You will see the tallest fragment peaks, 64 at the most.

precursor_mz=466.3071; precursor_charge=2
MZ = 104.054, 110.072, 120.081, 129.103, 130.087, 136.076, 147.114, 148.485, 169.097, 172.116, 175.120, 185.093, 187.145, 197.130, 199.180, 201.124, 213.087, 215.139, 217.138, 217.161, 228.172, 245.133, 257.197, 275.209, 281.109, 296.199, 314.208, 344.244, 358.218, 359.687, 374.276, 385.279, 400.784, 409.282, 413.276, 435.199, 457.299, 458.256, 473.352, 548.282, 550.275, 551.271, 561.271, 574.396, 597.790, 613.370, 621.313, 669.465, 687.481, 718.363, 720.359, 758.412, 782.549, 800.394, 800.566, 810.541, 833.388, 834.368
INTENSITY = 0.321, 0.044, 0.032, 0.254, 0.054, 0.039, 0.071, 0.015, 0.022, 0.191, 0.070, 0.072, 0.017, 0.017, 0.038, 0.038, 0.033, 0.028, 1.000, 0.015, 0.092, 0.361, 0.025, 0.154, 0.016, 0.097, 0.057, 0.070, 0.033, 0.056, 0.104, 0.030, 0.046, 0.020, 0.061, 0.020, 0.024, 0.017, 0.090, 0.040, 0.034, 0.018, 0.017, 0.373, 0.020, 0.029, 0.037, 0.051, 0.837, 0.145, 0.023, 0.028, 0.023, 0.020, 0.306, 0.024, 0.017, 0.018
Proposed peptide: MLLTVVKK (confident)
Precursor mass error: +6.5 ppm
Matched intensity: 79%
Backbone bonds with an ion: 7 of 7
Protein match: Cupin domain protein (DEACI_0772, A0A8S0W3G4)
Position in protein: 104-111
Observed mass: 930.600 Da
Order taken from the database: none
Peak labels:
- y_1, 147.114
- y_2, 275.209
- y_3, 374.276
- y_4, 473.352
- y_5, 574.396
- y_6, 687.481
- y_6++, 344.244
- y_7, 800.566
- y_7++, 400.784
- b_2, 245.133
- b_3, 358.218
- y_1-H2O, 129.103
- y_1-NH3, 130.087
- y_2-H2O, 257.197
- y_6-H2O, 669.465
- y_7-H2O, 782.549
- a_2, 217.138
- parent-H2O++, 457.299
- LT-CO internal, 187.145
- LT-H2O internal, 197.130
- TV internal, 201.124
- LT internal, 215.139
- VK internal, 228.172
- LTV-H2O internal, 296.199
- LTV internal, 314.208
- LTVV internal, 413.276
- M immonium, 104.054

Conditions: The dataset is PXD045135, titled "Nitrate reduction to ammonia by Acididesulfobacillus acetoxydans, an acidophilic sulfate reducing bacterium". Species of origin: Acididesulfobacillus acetoxydans. Conditions of this sample: strain: DSM 29876; material: cells; medium: anoxic basal medium with glycerol and yeast extract; time: mid-exponential phase; treatment: nitrate as electron acceptor (20 mM nitrate). The peptides come from proteins digested with trypsin. Mass spectrometer Orbitrap Exploris 480, fragmentation HCD.